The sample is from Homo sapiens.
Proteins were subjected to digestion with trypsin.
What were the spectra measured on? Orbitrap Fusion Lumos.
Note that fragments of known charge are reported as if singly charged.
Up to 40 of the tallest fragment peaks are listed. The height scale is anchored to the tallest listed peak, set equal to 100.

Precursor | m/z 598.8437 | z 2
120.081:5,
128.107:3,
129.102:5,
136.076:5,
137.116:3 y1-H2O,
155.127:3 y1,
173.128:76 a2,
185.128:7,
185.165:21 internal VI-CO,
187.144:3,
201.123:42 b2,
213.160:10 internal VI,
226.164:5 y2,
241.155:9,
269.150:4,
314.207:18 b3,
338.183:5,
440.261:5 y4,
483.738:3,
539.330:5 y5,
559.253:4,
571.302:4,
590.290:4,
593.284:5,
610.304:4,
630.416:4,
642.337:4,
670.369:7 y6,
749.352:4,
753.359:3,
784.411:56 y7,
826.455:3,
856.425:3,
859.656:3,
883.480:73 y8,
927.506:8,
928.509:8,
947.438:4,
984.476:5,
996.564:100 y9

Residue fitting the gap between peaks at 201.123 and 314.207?
gap=113.084; residue=leucine or isoleucine (L/I); residue mass=113.084

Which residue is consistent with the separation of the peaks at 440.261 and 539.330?
Difference 99.069, in line with valine (V) (residue mass 99.068).

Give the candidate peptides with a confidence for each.
TVIVNMVDVAK[Label:13C(6)15N(2)], 99%

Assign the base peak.
That peak, m/z 996.564, is y9: the last 9 residues (IVNMVDVAK), charge 1+.

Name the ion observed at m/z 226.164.
The peak at m/z 226.164 is the ion y2, which here means the last 2 residues (AK), charge 1+.

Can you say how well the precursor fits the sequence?
The m/z should be 598.8436 in theory, so the error is +0.2 ppm.

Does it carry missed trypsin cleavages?
No.